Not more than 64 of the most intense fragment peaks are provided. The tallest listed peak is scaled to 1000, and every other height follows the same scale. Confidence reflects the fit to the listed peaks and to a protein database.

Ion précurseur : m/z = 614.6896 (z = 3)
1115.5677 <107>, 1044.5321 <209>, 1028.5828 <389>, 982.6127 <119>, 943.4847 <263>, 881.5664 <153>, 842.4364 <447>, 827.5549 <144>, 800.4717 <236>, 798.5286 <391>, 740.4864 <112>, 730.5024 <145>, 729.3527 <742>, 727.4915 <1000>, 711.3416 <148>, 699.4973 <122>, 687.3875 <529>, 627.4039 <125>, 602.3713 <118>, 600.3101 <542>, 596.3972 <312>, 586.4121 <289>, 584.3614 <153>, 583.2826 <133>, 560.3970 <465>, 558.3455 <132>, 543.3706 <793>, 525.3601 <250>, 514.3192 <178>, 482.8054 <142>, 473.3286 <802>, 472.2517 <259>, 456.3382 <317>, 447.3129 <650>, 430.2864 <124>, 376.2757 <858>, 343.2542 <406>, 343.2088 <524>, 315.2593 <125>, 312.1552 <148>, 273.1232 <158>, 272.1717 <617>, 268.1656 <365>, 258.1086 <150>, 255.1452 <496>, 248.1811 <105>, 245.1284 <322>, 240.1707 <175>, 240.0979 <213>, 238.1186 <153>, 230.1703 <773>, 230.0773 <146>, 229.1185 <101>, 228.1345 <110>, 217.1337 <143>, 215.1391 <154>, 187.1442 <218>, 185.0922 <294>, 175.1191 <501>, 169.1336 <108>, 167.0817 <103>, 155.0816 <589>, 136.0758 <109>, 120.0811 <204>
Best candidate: (+229.16)-LLSAIATTLEQEAPR
P(correct): 99%
Could also be: none found
Formula: C78[13C]4H141N20[15N]O26; Precursor error: +0.5 ppm; Intensity explained: 54%; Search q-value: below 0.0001; Protein: Gamma-glutamyl phosphate reductase (proA, Q31KX4)
Fragment assignments: 175.12 [y1 +R], 272.17 [y2 +P], 343.21 [y3 +A], 472.25 [y4 +E], 600.31 [y5 +Q], 729.35 [y6 +E], 842.44 [y7 +L], 943.48 [y8 +T], 1044.53 [y9 +T], 1115.57 [y10 +A], 343.25 [b1 +(+229.16)-L], 456.34 [b2 +L], 543.37 [b3 +S], 727.49 [b5 +AI], 798.53 [b6 +A], 255.15 [y2-NH3], 583.28 [y5-NH3], 711.34 [y6-H2O], 525.36 [b3-H2O], 596.40 [b4-H2O], 881.57 [b7-H2O], 982.61 [b8-H2O], 315.26 [a1], 699.50 [a5], 187.14 [TL-CO internal], 215.14 [TL internal], 240.10 [EQ-H2O internal], 258.11 [EQ internal], 230.17 [tag ion]

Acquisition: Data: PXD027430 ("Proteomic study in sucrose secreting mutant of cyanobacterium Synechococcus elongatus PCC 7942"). The sample derives from Synechococcus elongatus PCC 7942 = FACHB-805. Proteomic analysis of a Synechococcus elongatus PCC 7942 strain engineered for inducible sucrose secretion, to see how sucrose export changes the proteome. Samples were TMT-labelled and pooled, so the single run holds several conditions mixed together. Sample conditions: strain: PCC 7942. Protein cleavage by trypsin. Recorded on Q Exactive HF.